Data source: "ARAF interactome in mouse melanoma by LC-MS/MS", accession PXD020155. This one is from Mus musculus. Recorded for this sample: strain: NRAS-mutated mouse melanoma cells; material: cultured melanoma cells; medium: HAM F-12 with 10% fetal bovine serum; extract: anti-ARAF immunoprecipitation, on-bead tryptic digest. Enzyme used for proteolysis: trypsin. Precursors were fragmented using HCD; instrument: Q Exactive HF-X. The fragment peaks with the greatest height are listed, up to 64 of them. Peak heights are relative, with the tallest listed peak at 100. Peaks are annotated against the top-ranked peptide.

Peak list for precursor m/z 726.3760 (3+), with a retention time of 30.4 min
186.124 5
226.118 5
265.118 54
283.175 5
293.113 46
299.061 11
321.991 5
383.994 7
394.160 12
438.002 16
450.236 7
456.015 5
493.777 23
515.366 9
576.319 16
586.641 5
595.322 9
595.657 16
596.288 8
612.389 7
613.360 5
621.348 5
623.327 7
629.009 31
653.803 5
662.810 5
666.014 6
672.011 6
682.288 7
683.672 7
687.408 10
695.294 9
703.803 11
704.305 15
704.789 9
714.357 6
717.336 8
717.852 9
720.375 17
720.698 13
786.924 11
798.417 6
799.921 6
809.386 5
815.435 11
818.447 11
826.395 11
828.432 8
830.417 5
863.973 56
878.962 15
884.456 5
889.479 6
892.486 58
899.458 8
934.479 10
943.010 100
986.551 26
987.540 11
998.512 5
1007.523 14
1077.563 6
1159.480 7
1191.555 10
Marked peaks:
mz,ion
186.124,int(GK)
265.118,a2
283.175,int(GKP)
293.113,b2
394.160,b3
493.777,y9²⁺
515.366,y4
595.322,y18³⁺
595.657,y18³⁺ iso1
596.288,b12²⁺
612.389,y5-H2O
613.360,y5-NH3
629.009,y19³⁺
687.408,y6
720.375,prec-H2O³⁺
720.698,prec-NH3³⁺
786.924,y15²⁺
815.435,y16²⁺
818.447,y7
863.973,y17²⁺
889.479,y8
892.486,y18²⁺
934.479,y19-NH3²⁺
943.010,y19²⁺
986.551,y9
998.512,y20-H2O²⁺
1007.523,y20²⁺
1191.555,b12
Putative IDs:
- YETGPGGTSRGKPAMGDVLRK (0.99)
Molecular formula: C92H153N29O30S; Theoretical neutral mass: 2176.1059 Da; Error: +0.1 ppm; Share of listed intensity explained: 68%; Cleavages seen: 11 of 20; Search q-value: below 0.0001; From protein: FMR1-interacting protein NUFIP2 (Nufip2, Q5F2E7); Residues: 282-302; Organism: Mus musculus; Observed mass: 2176.106 Da; Residues whose order the peaks leave open: G7-K12, G16-D17, V18-K21